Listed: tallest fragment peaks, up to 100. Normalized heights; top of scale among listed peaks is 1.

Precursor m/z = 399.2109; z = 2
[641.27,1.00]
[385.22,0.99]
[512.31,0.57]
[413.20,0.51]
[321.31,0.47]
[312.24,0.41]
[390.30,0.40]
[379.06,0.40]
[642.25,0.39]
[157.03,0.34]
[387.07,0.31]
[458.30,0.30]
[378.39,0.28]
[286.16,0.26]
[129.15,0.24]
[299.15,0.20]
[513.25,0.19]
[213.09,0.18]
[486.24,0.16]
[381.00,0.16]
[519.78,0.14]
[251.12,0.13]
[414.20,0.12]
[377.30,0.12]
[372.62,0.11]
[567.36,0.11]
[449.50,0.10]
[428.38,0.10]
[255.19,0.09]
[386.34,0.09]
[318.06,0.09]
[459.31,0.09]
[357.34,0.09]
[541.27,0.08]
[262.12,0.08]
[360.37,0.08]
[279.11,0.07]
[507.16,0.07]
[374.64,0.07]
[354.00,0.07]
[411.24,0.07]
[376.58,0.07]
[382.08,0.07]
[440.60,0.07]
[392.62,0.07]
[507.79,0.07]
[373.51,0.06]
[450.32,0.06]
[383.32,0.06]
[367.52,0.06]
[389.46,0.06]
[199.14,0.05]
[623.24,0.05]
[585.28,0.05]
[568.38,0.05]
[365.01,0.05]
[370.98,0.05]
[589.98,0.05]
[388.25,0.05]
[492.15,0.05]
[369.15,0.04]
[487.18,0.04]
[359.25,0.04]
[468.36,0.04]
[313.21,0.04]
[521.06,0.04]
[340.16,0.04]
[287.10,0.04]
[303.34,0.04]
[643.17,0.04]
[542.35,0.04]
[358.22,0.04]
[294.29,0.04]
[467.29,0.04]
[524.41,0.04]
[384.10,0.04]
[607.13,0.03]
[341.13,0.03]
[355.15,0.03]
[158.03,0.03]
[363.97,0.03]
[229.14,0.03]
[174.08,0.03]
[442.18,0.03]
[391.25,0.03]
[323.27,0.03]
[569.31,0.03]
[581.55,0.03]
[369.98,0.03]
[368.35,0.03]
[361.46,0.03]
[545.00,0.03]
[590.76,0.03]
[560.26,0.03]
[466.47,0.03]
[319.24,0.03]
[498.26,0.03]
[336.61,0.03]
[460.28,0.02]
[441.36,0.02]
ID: GVEVTVGH [99%]
Modified residues: none
Molecular formula: C34H56N10O12
Mass error: -0.8 ppm
Backbone bonds with an ion: 5 of 7
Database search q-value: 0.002
Precursor neutral mass: 796.407 Da
Fragment matches:
y6 641.27
b4 385.22
y5 512.31
y4 413.20
y6++ 321.31
y3 312.24
p-H2O++ 390.30
b2 157.03
a5 458.30
b3 286.16
a2 129.15
y5 isotope 513.25
y2 213.09
b5 486.24
y4 isotope 414.20
b6-H2O 567.36
b4 isotope 386.34
b6 585.28
b6-H2O isotope 568.38
b5 isotope 487.18

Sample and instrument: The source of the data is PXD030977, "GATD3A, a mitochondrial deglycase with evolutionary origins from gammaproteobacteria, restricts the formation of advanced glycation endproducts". The sample material stems from Mus musculus. Conditions of this sample: strain: C57BL/6J; material: heart left ventricle mitochondria; genotype: Gatd3a FLAG knock-in (homozygous); extract: anti-FLAG co-immunoprecipitation of GATD3A. Enzyme: trypsin. How were the spectra acquired? On Orbitrap Fusion Lumos, using CID. Fragment m/z values are accurate only to about 0.5.